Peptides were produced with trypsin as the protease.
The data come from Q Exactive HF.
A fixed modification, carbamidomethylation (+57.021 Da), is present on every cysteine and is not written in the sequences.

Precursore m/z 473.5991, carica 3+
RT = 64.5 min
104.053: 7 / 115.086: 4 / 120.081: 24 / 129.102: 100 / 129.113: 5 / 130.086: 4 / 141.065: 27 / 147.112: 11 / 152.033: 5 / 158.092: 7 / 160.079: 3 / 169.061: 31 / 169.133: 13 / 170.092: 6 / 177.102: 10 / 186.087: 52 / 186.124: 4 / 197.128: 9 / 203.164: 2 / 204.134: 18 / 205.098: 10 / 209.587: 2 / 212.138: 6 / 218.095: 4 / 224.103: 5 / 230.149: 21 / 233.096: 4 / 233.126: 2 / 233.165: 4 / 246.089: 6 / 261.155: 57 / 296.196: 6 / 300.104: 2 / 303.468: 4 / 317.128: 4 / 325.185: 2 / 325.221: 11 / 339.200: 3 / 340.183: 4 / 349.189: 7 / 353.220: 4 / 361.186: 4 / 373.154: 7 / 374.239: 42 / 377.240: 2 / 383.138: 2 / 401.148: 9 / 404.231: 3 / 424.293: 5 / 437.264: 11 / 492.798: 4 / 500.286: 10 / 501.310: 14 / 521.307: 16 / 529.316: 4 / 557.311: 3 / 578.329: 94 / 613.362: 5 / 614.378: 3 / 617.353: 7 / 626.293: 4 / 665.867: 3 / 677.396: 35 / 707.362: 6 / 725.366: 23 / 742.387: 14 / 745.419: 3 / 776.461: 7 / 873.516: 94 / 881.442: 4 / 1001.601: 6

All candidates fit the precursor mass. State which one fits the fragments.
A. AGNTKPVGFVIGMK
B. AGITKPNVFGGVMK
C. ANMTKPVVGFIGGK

Best fit: C
b and y ions matched: 1 for A, 1 for B and 16 for C.

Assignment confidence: 99%
Peaks accounted for:
147.112  y1
204.134  y2
261.155  y3
374.239  y4
521.307  y5
578.329  y6
677.396  y7
339.200  y7 2+
776.461  y8
873.516  y9
437.264  y9 2+
501.310  y10 2+
617.353  y12 2+
186.087  b2
317.128  b3
742.387  b7
129.102  y1-H2O
130.086  y1-NH3
186.124  y2-H2O
492.798  y10-NH3 2+
665.867  y13-NH3 2+
169.061  b2-NH3
300.104  b3-NH3
401.148  b4-NH3
626.293  b6-NH3
725.366  b7-NH3
158.092  a2
169.133  int PV-CO
177.102  int GF-CO
197.128  int PV
205.098  int GF
212.138  int TK-H2O
218.095  int NM-CO
230.149  int TK
233.096  int MT
246.089  int NM
296.196  int PVV
325.221  int KPV
353.220  int PVVG
361.186  int MTK
424.293  int KPVV
500.286  int PVVGF
104.053  imm(M)
120.081  imm(F)